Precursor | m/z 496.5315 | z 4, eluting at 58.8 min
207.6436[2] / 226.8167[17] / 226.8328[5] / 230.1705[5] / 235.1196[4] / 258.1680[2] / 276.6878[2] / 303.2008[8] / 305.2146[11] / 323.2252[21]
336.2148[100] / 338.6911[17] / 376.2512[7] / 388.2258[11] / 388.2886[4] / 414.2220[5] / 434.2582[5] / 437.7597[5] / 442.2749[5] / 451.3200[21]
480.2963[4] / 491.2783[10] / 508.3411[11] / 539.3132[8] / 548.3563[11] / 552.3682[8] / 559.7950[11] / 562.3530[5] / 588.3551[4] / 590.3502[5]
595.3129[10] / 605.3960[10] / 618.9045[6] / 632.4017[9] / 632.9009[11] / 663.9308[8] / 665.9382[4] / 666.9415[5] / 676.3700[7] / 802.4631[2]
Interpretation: (+304.21)-AYHVVDEAELTK(+304.21)
Confidence in the match: 99%
Elemental formula: C77[13C]14H145N17[15N]4O27
Calculated monoisotopic mass: 1982.0970 Da
Precursor error: -0.0 ppm
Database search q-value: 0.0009
Order not fixed by the main ion series: D6-E7, E9-L10
Explained peaks: 276.6878 (y2++), 305.2146 (cleaved tag), 338.6911 (b3++), 376.2512 (b1), 388.2258 (b4++), 437.7597 (b5++), 451.3200 (y1), 539.3132 (b2), 552.3682 (y2), 559.7950 (b7++), 595.3129 (b8++), 676.3700 (b3)

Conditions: Proteolysis was carried out with trypsin. Instrument: Orbitrap Fusion Lumos.